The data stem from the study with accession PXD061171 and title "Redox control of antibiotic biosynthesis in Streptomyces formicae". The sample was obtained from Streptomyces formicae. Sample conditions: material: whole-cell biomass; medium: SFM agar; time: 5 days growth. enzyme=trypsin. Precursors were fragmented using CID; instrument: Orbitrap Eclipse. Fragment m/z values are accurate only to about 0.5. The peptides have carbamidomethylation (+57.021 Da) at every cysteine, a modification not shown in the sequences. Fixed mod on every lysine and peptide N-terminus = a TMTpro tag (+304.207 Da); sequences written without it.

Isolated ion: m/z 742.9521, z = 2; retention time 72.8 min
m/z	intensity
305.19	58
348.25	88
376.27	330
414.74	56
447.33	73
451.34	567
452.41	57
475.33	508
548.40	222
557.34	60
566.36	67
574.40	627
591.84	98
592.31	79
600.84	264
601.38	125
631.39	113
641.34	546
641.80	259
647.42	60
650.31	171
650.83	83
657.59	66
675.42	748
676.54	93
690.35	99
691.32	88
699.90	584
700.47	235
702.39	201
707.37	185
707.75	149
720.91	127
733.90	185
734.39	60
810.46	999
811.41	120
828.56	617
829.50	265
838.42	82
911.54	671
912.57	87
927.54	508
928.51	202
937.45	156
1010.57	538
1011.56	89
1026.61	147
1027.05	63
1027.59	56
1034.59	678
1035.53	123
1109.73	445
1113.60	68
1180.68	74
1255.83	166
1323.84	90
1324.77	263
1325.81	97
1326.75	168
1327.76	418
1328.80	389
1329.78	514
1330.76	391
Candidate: AVVTPFDK
Match confidence: secure, 99%
Also possible: nothing close
Modifications: only the fixed ones | Formula: C57[13C]14H115N11[15N]4O18 | Monoisotopic mass: 1483.8896 Da | Mass error: +0.1 ppm | Share of listed intensity explained: 47% | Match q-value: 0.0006 | Protein match: Ribosome-recycling factor (frr, A0A291QH91) | Residues: 65-72 | Organism: Streptomyces formicae | Termini: one end was not made by the enzyme
Peaks accounted for: 451.34 [y1] | 566.36 [y2] | 810.46 [y4] | 911.54 [y5] | 1010.57 [y6] | 1109.73 [y7] | 376.27 [b1] | 475.33 [b2] | 574.40 [b3] | 675.42 [b4] | 1034.59 [b7] | 548.40 [y2-H2O] | 557.34 [b3-NH3] | 657.59 [b4-H2O] | 348.25 [a1] | 447.33 [a2] | 647.42 [a4] | 733.90 [prec-H2O(2+)] | 452.41 [y1 iso1] | 676.54 [b4 iso1] | 811.41 [y4 iso1] | 912.57 [y5 iso1] | 1011.56 [y6 iso1] | 1035.53 [b7 iso1]